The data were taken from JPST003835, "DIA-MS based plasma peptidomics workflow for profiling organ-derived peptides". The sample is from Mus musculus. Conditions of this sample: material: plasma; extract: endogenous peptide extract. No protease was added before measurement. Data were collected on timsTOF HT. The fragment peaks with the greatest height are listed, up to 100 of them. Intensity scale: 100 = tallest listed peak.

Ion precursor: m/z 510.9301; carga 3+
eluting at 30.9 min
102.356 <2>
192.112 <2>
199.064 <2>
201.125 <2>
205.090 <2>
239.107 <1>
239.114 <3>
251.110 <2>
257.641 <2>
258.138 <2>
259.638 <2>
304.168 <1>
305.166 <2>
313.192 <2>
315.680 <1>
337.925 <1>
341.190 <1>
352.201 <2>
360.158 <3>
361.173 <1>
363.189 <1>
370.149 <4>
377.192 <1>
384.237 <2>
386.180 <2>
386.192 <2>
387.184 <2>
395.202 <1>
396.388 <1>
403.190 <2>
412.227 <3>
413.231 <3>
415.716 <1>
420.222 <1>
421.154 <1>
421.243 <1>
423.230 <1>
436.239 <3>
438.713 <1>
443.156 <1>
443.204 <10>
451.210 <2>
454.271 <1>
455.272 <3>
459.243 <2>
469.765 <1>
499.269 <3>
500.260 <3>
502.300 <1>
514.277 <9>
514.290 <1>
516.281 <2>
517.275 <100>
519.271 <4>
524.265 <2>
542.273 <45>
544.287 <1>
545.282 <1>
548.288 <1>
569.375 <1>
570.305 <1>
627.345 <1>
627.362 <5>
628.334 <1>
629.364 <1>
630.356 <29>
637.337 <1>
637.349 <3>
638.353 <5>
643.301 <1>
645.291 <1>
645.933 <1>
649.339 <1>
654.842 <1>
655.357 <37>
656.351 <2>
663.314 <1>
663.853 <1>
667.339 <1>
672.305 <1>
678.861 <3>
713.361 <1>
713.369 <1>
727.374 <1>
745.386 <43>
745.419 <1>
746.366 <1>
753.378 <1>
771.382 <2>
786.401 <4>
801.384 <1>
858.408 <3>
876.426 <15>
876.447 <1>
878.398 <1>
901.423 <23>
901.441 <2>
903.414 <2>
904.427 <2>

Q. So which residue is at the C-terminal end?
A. S = serine.

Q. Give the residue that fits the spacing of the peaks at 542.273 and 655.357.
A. Here the gap is 113.084, a match for leucine or isoleucine (L/I) with its residue mass of 113.084.

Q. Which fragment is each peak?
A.
- b2, 239.114
- FGV internal, 304.168
- y6²⁺, 315.680
- LMD internal, 360.158
- b3, 386.180
- y4-NH3, 403.190
- PRSA internal, 412.227
- y4, 420.222
- y8²⁺, 438.713
- b4, 443.204
- b8²⁺, 451.210
- y5-H2O, 499.269
- a5, 514.277
- y5, 517.275
- b5-H2O, 524.265
- b5, 542.273
- a6, 627.362
- y6, 630.356
- b6-H2O, 637.349
- b6, 655.357
- b13²⁺, 713.369
- y7-H2O, 727.374
- y7, 745.386
- b7, 786.401
- y8-H2O, 858.408
- y8, 876.426
- b8, 901.423

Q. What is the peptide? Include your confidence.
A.
1. THFGVLMDLPRSAS | almost certain, 99%